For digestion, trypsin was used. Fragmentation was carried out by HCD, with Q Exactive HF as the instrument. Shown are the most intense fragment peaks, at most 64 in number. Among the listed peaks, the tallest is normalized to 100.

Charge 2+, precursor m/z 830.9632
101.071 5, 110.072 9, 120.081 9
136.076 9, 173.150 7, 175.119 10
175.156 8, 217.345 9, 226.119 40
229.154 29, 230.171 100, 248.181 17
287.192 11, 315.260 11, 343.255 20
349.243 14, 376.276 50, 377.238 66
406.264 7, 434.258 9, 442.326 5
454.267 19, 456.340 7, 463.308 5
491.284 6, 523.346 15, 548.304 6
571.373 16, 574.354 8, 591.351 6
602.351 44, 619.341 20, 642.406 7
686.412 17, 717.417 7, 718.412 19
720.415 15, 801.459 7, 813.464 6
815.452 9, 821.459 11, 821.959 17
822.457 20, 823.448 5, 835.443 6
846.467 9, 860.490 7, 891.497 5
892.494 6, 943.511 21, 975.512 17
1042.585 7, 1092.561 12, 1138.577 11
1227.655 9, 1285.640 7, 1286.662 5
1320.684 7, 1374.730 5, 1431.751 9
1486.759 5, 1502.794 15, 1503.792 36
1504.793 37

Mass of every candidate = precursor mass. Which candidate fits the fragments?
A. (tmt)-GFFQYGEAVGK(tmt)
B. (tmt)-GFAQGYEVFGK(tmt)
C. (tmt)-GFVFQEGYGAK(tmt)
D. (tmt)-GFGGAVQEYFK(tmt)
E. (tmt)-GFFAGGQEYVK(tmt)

(tmt)-GFGGAVQEYFK(tmt), listed as D.

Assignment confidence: very high
Marked peaks: imm. Q (101.071); imm. F (120.081); imm. Y (136.076); cleaved tag (230.171); b1+ (287.192); y1+ (376.276); a2+ (406.264); b2+ (434.258); b3+ (491.284); y2+ (523.346); b4+ (548.304); a5+ (591.351); b5+ (619.341); y3+ (686.412); b6+ (718.412); y4+ (815.452); parent-H2O++ (821.959); parent-H2O++ iso1 (822.457); b7+ (846.467); y5+ (943.511); b8+ (975.512); y6+ (1042.585); b9+ (1138.577); y9+ (1227.655); b10+ (1285.640); y10+ (1374.730)